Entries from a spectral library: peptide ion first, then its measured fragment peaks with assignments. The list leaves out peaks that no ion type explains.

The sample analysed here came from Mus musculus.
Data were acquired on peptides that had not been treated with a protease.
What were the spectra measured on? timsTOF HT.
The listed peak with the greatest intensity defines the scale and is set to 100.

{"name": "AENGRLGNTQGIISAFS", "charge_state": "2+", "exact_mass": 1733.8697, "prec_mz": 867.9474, "msms": {"253.1153": [22.5, "y(2)"], "306.1475": [28.0, "y(3)-H2O"], "411.1856": [25.2, "y(4)"], "521.2622": [23.5, "b(10)++"], "524.2683": [24.6, "y(5)"], "528.2542": [18.0, "b(5)"], "541.2580": [25.1, "b(11)-NH3++"], "549.7680": [55.4, "b(11)++"], "606.3136": [33.5, "b(12)++"], "697.3560": [27.2, "b(14)-H2O++"], "706.3817": [36.4, "b(14)++"], "732.8792": [24.2, "b(15)-H2O++"], "733.3863": [100.0, "b(15)-NH3++"], "741.8821": [53.1, "b(15)++"], "812.4044": [18.2, "b(8)"], "858.9415": [20.3, "parent-H2O++"], "1211.6145": [79.9, "b(12)"]}}
Match confidence: very strong, 99%